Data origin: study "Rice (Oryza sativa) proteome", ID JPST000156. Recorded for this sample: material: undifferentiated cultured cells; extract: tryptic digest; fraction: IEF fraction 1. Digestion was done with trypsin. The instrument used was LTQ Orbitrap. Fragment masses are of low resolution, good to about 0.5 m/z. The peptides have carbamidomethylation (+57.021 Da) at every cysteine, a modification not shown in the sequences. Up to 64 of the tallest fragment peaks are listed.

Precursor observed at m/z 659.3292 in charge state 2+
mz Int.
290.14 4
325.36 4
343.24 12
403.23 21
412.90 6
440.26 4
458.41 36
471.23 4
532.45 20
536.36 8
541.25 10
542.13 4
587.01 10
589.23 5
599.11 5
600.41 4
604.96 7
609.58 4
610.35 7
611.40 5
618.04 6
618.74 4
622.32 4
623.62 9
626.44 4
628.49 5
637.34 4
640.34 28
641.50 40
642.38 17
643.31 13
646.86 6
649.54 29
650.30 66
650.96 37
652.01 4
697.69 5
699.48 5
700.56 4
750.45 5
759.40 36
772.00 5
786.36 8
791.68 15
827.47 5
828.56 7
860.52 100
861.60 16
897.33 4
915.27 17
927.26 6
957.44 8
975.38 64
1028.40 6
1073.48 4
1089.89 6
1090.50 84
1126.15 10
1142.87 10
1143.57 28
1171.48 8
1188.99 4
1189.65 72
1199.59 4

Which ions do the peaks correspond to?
{"290.14": "y2", "325.36": "b3-H2O", "343.24": "b3", "403.23": "y3", "440.26": "b4-H2O", "458.41": "b4 or b8²⁺", "532.45": "y4", "541.25": "b5-H2O", "640.34": "b6-H2O", "650.30": "precursor-H2O²⁺", "759.40": "y6", "786.36": "b7", "860.52": "y7", "861.60": "y7 13C", "897.33": "b8-H2O", "915.27": "b8", "957.44": "y8-H2O", "975.38": "y8", "1028.40": "b9", "1073.48": "y9-NH3", "1090.50": "y9", "1143.57": "b10", "1171.48": "y10-H2O", "1189.65": "y10"}

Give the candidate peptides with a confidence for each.
KVDDTVQELDR (almost certain)

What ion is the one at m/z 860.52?
Assignment for m/z 860.52: y7, i.e. the last 7 residues (TVQELDR), charge 1+.

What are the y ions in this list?
y2, y3, y4, y6, y7, y8, y9 and y10.

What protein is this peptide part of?
Os07g0671800 protein (Os07g0671800, A0A0P0XAA0), residues 133 to 143 (shared; other genes: 2).